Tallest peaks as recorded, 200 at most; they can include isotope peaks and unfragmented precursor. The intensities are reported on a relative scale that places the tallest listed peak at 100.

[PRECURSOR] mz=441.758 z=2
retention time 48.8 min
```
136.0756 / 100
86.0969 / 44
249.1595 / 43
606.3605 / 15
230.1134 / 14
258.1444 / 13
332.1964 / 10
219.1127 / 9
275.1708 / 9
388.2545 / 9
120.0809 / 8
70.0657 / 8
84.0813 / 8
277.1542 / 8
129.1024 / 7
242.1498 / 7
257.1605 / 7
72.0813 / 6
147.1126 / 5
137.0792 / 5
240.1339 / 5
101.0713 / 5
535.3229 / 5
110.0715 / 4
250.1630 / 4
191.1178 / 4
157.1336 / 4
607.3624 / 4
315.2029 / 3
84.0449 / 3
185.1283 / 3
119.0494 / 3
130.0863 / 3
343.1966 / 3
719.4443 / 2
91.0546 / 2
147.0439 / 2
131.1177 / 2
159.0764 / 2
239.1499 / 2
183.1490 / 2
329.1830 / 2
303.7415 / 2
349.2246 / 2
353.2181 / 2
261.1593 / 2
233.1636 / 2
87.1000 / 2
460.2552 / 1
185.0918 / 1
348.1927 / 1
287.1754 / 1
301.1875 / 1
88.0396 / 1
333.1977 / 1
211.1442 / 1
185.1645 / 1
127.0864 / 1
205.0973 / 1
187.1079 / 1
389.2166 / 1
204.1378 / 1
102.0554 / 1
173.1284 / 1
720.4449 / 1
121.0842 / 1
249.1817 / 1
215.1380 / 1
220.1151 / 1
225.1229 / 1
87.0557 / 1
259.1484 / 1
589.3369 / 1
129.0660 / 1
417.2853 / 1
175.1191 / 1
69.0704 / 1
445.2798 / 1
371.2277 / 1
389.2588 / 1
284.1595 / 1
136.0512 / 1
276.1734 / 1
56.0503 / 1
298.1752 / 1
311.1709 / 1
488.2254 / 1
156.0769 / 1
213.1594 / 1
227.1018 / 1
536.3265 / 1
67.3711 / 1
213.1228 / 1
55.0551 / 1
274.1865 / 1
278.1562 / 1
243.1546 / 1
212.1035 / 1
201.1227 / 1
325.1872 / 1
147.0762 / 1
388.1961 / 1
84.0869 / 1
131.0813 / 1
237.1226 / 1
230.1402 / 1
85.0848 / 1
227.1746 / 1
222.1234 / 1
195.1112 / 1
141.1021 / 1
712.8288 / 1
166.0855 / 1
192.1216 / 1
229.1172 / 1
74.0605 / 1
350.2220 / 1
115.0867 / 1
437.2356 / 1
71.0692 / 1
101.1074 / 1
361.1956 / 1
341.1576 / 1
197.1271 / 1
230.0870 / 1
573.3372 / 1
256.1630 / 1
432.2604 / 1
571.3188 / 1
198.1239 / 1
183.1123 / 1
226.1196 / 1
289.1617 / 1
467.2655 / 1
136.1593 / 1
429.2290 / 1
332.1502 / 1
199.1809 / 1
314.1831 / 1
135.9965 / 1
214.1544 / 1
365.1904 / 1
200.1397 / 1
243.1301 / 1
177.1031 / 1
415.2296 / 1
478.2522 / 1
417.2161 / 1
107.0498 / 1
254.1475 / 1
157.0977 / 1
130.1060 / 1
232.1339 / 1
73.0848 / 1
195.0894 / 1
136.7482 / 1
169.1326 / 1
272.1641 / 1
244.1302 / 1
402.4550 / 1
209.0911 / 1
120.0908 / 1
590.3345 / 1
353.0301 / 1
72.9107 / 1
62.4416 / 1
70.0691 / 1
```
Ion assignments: 147.1126 -> y_1; 275.1708 -> y_2; 388.2545 -> y_3; 535.3229 -> y_4; 606.3605 -> y_5; 719.4443 -> y_6; 277.1542 -> b_2; 348.1927 -> b_3; 129.1024 -> y_1-H2O; 130.0863 -> y_1-NH3; 257.1605 -> y_2-H2O; 258.1444 -> y_2-NH3; 371.2277 -> y_3-NH3; 589.3369 -> y_5-NH3; 249.1595 -> a_2; 157.1336 -> int. LA-CO; 185.1283 -> int. LA; 191.1178 -> int. AF-CO; 214.1544 -> int. LQ-CO; 219.1127 -> int. AF; 233.1636 -> int. FL-CO; 242.1498 -> int. LQ; 261.1593 -> int. FL; 332.1964 -> int. LAF; 389.2166 -> int. FLQ; 445.2798 -> int. LAFL; 460.2552 -> int. AFLQ; 84.0449 -> imm Q-NH3; 84.0813 -> imm K-NH3; 86.0969 -> imm L/I; 101.0713 -> imm Q; 101.1074 -> imm K; 120.0809 -> imm F; 136.0756 -> imm Y; 85.0848 -> imm K-NH3+i; 87.1000 -> imm L/I+i; 121.0842 -> imm F+i; 130.1060 -> y_1-H2O+i; 137.0792 -> imm Y+i; 192.1216 -> int. AF-CO+i; 220.1151 -> int. AF+i; 243.1546 -> int. LQ+i; 250.1630 -> a_2+i; 259.1484 -> y_2-NH3+i; 276.1734 -> y_2+i; 278.1562 -> b_2+i; 333.1977 -> int. LAF+i; 389.2588 -> y_3+i; 536.3265 -> y_4+i; 607.3624 -> y_5+i; 720.4449 -> y_6+i
Top candidate: YLAFLQK
Chance of being right: 99%
Modified residues: none
Share of listed intensity explained: 76%
Bond coverage: 6 of 6
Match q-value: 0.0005
Source protein: Phosphoglucosamine mutase (glmM, A0A3F3H258)
Protein's organism: Fructobacillus tropaeoli

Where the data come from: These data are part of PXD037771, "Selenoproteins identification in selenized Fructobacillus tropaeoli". This one is from Fructobacillus tropaeoli. Recorded for this sample: strain: CRL 2034; material: cell-free extract; medium: MRSf; time: 24 h growth; extract: size-exclusion chromatography selenium peak fraction, trypsin digest. Digestion of the proteins employed trypsin. The spectra come from Q Exactive HF, and fragmentation was by HCD.